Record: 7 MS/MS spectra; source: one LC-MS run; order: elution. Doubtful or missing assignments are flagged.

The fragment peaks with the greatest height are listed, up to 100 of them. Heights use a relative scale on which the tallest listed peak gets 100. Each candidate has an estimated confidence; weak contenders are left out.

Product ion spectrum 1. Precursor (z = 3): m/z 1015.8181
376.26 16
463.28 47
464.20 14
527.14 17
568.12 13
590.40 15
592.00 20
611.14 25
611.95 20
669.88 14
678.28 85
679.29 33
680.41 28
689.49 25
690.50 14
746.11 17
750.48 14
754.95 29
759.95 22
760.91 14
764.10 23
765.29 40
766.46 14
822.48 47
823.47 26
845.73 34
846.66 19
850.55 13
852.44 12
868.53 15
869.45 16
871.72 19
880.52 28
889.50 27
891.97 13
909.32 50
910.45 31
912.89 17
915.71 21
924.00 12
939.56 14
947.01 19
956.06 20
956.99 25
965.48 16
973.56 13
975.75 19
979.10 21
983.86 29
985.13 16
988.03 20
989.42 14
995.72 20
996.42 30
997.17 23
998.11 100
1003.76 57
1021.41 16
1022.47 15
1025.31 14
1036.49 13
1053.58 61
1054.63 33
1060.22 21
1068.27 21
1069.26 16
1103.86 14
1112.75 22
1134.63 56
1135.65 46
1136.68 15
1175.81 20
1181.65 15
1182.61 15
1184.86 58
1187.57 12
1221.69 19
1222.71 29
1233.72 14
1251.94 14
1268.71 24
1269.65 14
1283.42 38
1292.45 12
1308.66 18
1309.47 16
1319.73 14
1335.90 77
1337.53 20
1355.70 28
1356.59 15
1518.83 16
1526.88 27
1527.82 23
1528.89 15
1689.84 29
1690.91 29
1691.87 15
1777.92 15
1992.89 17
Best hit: (tmt)-SEGSSSSK(ac)LSSSMYSSQGSSGSSQSK(tmt) as its M+1 isotope
Match probability: 90%
Not ruled out: (tmt)-SEGSSSSK(ac)LSSSMYSSQ(deam)GSSGSSQSK(tmt) (prob. 10%)
Labelled peaks, assuming the first:
* 376.26 = y1
* 463.28 = y2
* 464.20 = y2 isotope
* 568.12 = b9^2+
* 590.40 = b4
* 678.28 = y4
* 679.29 = y4 isotope
* 759.95 = y13^2+
* 764.10 = b13^2+
* 765.29 = y5
* 766.46 = y5 isotope
* 822.48 = y6
* 823.47 = y6 isotope
* 845.73 = b14^2+
* 909.32 = y7
* 910.45 = y7 isotope
* 912.89 = y16^2+
* 956.06 = y17^2+
* 996.42 = y8 or b17^2+
* 1021.41 = b8
* 1025.31 = b18^2+
* 1036.49 = y9-NH3
* 1053.58 = y9
* 1054.63 = y9 isotope
* 1134.63 = b9
* 1135.65 = b9 isotope
* 1181.65 = y10
* 1184.86 = y21^2+
* 1221.69 = b10
* 1268.71 = y11
* 1269.65 = y11 isotope
* 1308.66 = b11
* 1309.47 = b11 isotope
* 1355.70 = y12
* 1356.59 = y12 isotope
* 1518.83 = y13
* 1526.88 = b13
* 1527.82 = b13 isotope
* 1689.84 = b14
* 1690.91 = b14 isotope

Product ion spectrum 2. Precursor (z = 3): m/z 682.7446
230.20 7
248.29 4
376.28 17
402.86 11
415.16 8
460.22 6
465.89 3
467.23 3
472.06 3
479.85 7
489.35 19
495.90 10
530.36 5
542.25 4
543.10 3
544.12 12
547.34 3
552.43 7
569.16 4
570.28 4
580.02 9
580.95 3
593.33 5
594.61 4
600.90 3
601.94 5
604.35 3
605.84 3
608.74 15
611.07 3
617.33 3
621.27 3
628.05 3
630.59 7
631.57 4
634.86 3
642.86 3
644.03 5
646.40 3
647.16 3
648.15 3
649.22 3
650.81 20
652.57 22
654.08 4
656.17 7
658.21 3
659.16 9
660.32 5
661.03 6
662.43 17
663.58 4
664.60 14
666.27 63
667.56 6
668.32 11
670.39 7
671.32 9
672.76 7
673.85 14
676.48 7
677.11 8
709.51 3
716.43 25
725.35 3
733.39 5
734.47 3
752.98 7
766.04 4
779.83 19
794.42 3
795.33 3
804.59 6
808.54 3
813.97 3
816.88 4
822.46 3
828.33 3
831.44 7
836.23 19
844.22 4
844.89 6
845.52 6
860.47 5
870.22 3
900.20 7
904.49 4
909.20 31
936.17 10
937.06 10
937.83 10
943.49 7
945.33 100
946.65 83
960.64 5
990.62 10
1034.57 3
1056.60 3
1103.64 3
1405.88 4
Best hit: (tmt)-PSQSTNVLGEAK(tmt)K(tmt)
Match probability: 99%
Not ruled out: none
Labelled peaks:
* 376.28 = y1
* 402.86 = y3^2+
* 495.90 = y5^2+
* 542.25 = b3
* 552.43 = y6^2+
* 601.94 = y7^2+
* 659.16 = y8^2+
* 709.51 = y9^2+
* 716.43 = y2-NH3
* 733.39 = y2
* 734.47 = y2 isotope
* 752.98 = y10^2+
* 804.59 = y3
* 836.23 = b12^2+
* 860.47 = y12^2+
* 943.49 = b7
* 990.62 = y5
* 1056.60 = b8
* 1103.64 = y6

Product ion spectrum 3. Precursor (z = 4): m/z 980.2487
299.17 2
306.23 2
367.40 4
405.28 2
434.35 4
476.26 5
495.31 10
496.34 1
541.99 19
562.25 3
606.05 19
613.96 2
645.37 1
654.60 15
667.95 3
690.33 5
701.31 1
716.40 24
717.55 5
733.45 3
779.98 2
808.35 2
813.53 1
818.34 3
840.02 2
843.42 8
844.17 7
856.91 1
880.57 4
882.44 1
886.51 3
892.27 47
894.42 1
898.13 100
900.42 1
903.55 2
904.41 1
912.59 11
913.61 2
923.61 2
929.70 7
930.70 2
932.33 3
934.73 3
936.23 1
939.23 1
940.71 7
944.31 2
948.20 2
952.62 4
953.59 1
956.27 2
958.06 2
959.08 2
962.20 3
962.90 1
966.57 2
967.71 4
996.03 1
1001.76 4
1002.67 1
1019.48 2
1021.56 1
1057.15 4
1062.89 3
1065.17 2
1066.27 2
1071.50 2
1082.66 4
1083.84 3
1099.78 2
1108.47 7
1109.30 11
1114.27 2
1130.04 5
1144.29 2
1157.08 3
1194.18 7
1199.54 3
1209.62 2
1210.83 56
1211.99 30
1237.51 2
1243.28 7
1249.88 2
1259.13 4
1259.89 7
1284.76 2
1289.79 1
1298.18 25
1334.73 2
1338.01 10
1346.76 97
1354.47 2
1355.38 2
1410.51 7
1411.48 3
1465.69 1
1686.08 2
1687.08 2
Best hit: (tmt)-ISQSAPVK(ac)QPPPLAP(ox)QSPQGGVMGGSNSNQQQQMR as its M+1 isotope
Match probability: 40%
Not ruled out: (tmt)-ISQSAPVK(ac)QPPPLAPQSPQGGVM(ox)GGSNSNQQQQMR as its M+1 isotope (prob. 15%); (tmt)-ISQSAPVK(ac)QPP(ox)PLAPQSPQGGVMGGSNSNQQQQMR as its M+1 isotope (prob. 15%); (tmt)-ISQSAPVK(ac)QPPP(ox)LAPQSPQGGVMGGSNSNQQQQMR as its M+1 isotope (prob. 15%)
Labelled peaks, assuming the first:
* 434.35 = y3
* 541.99 = b8^2+
* 562.25 = y4
* 606.05 = b9^2+
* 654.60 = b10^2+
* 667.95 = y12^2+
* 690.33 = y5
* 716.40 = b5
* 717.55 = b5 isotope
* 733.45 = y13^2+
* 818.34 = y6
* 840.02 = y16^2+
* 843.42 = b14^2+
* 912.59 = b7
* 913.61 = b7 isotope
* 932.33 = y7
* 952.62 = y18^2+
* 1019.48 = y8
* 1082.66 = b8
* 1083.84 = b8 isotope
* 1210.83 = b9
* 1211.99 = b9 isotope
* 1334.73 = y12
* 1686.08 = b14
* 1687.08 = b14 isotope

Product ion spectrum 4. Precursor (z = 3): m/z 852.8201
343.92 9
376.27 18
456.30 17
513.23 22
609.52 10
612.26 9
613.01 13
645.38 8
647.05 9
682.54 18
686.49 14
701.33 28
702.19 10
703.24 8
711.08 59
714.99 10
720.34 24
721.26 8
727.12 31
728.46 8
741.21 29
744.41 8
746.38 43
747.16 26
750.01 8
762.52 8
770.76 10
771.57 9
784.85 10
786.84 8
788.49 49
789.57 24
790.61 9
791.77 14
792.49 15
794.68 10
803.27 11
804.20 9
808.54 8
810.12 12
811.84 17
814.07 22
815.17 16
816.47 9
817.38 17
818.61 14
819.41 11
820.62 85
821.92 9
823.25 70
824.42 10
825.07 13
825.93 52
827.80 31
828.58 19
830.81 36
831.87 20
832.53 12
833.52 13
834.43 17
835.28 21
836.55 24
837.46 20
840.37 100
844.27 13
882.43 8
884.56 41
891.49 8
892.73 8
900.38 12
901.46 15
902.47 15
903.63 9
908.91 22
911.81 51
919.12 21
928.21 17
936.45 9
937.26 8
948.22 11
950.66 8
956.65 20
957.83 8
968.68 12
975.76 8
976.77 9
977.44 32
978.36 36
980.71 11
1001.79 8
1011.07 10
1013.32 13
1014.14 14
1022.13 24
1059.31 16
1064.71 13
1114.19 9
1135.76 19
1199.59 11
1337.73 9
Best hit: (tmt)-VK(tmt)PQPPLSDAYLSGMPAK(ac)R as its M+1 isotope
Match probability: 99%
Not ruled out: none
Labelled peaks:
* 343.92 = b2^2+
* 456.30 = b4^2+
* 513.23 = y4
* 686.49 = b2
* 701.33 = y6
* 702.19 = y6 isotope
* 711.08 = b9^2+
* 746.38 = b10^2+
* 788.49 = y7
* 789.57 = y7 isotope
* 823.25 = y15^2+
* 827.80 = b11^2+
* 884.56 = b12^2+
* 901.46 = y8
* 911.81 = b4
* 928.21 = b13^2+
* 956.65 = b14^2+
* 1022.13 = b15^2+
* 1064.71 = y9
* 1114.19 = y18^2+
* 1135.76 = y10
* 1337.73 = y12

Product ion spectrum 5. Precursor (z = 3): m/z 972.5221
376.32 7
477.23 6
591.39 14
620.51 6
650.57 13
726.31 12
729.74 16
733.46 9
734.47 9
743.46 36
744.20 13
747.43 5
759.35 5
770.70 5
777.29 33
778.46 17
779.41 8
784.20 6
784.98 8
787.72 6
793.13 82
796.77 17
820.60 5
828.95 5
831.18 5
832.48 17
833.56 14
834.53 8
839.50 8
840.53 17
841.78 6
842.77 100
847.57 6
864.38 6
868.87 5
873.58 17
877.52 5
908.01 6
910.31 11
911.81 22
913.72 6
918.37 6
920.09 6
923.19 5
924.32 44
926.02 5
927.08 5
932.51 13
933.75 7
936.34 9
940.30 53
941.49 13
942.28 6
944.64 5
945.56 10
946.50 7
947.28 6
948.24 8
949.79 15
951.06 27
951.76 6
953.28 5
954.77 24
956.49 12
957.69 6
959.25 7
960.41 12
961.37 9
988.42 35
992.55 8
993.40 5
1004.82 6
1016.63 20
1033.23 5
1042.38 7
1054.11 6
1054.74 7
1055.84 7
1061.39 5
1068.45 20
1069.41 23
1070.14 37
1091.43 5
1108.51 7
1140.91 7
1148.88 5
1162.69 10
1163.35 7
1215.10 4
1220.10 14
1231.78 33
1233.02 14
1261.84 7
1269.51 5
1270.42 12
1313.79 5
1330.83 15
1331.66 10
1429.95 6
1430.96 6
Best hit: (tmt)-GPVHIVHSENWVVYQYWNTK(tmt) as its M+1 isotope
Match probability: 95%
Not ruled out: none
Labelled peaks:
* 376.32 = y1
* 477.23 = y2
* 591.39 = y3
* 620.51 = b4
* 650.57 = b10^2+
* 733.46 = b5
* 743.46 = b11^2+
* 759.35 = y4-H2O
* 777.29 = y4
* 778.46 = y4 isotope
* 793.13 = b12^2+
* 832.48 = b6
* 842.77 = b13^2+
* 924.32 = b14^2+
* 940.30 = y5
* 941.49 = y5 isotope
* 988.42 = b15^2+
* 1068.45 = y6
* 1069.41 = b16^2+
* 1162.69 = b17^2+
* 1220.10 = b18^2+
* 1231.78 = y7
* 1270.42 = b19^2+
* 1330.83 = y8
* 1331.66 = y8 isotope

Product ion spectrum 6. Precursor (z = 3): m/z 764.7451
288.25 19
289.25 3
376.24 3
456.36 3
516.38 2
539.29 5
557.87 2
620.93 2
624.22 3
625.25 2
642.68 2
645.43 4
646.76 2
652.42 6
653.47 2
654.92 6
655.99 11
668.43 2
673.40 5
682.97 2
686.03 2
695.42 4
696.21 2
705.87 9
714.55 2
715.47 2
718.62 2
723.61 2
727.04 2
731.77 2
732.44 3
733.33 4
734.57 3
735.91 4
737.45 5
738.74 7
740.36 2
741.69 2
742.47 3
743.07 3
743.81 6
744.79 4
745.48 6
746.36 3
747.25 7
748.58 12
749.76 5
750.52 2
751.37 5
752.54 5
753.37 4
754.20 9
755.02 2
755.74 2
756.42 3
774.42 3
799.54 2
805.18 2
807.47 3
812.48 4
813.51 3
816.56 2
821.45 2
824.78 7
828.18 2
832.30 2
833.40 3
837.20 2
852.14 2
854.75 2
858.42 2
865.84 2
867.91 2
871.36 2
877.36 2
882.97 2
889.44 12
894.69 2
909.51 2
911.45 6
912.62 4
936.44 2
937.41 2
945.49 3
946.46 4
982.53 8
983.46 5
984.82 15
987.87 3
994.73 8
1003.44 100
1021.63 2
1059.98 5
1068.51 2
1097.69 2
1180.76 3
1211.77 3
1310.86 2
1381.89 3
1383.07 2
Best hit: (tmt)-PLVLC(cam)GDLNVAHEEIDLR
Match probability: 99%
Not ruled out: none
Labelled peaks:
* 288.25 = y2
* 516.38 = y4
* 539.29 = b3
* 645.43 = y5
* 652.42 = b4
* 653.47 = b4 isotope
* 654.92 = y11^2+
* 655.99 = b10^2+
* 756.42 = y6-H2O
* 774.42 = y6
* 812.48 = b5
* 813.51 = b5 isotope
* 889.44 = b14^2+
* 911.45 = y7
* 912.62 = y7 isotope
* 945.49 = b15^2+
* 982.53 = y8
* 994.73 = b16-NH3^2+
* 1003.44 = b16^2+
* 1097.69 = b8
* 1211.77 = b9
* 1381.89 = b11
* 1383.07 = b11 isotope

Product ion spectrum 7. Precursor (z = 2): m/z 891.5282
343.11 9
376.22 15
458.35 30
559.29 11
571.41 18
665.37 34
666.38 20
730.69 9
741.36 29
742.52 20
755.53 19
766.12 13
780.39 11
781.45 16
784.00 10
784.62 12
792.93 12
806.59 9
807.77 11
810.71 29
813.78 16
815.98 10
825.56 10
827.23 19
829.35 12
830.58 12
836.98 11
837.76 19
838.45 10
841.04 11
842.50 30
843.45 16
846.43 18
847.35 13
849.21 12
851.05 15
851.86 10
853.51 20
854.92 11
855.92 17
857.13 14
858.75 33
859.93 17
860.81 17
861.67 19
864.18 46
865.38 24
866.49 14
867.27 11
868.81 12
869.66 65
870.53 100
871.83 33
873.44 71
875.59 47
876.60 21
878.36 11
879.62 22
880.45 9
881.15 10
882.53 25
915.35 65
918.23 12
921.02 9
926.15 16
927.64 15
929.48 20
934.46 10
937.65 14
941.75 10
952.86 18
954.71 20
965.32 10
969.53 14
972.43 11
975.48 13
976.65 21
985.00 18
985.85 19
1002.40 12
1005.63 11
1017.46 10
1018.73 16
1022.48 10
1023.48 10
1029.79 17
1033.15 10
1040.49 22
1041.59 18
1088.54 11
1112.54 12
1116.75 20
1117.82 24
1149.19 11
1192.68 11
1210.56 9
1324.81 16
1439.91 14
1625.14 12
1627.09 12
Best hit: (tmt)-IDLK(ac)FIDTTSK(tmt) as its M+1 isotope
Match probability: 98%
Not ruled out: none
Labelled peaks:
* 343.11 = b1
* 376.22 = y1
* 458.35 = b2
* 571.41 = b3
* 665.37 = y4
* 741.36 = b4
* 780.39 = y5
* 870.53 = b5-H2O
* 1040.49 = y7
* 1041.59 = y7 isotope
* 1116.75 = b7
* 1192.68 = y8-H2O
* 1210.56 = y8

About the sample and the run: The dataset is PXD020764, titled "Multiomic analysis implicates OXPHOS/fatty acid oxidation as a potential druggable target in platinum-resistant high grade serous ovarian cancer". In terms of species, the sample is from Homo sapiens. Sample conditions: material: cells; health: high grade serous ovarian cancer; extract: acetyl-lysine peptide enrichment (acetylome); multiplexed conditions: cell line pairs (platinum-sensitive and resistant), carboplatin 8 h, 24 h or vehicle, plus bridge channel. Protein cleavage by trypsin. Note that the data were acquired on Orbitrap Fusion with CID fragmentation. MS2 resolution: low (0.5 m/z tolerance).